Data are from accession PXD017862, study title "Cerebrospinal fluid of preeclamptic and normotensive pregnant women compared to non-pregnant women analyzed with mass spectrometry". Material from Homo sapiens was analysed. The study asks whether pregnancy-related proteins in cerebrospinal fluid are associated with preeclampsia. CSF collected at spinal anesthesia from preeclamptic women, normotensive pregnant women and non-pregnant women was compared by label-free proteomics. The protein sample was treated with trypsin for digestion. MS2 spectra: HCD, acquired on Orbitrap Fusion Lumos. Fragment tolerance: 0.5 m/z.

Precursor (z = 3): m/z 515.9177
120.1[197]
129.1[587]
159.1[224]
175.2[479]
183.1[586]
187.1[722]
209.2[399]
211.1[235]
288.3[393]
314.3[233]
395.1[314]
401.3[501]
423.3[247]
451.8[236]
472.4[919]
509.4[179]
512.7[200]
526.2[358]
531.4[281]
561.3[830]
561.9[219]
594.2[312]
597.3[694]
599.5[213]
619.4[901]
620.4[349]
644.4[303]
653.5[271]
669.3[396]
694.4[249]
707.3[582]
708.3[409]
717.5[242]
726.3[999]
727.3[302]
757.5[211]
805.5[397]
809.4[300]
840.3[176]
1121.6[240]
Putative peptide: KCSTSSLLEACTFR
Reliability: 99%
Mass error: -0.9 ppm; Intensity explained: 26%; Bonds covered: 7 of 13; Protein: Serotransferrin (TF, P02787); Protein's organism: Homo sapiens; Measured neutral mass: 1544.731 Da; Residues whose order the peaks leave open: K1-S6, T12-F13
Assigned peaks: 175.2 -> y1 | 423.3 -> y3 | 526.2 -> y4 | 597.3 -> y5 | 726.3 -> y6 | 594.2 -> b6 | 707.3 -> b7 | 120.1 -> imm F | 727.3 -> y6 iso1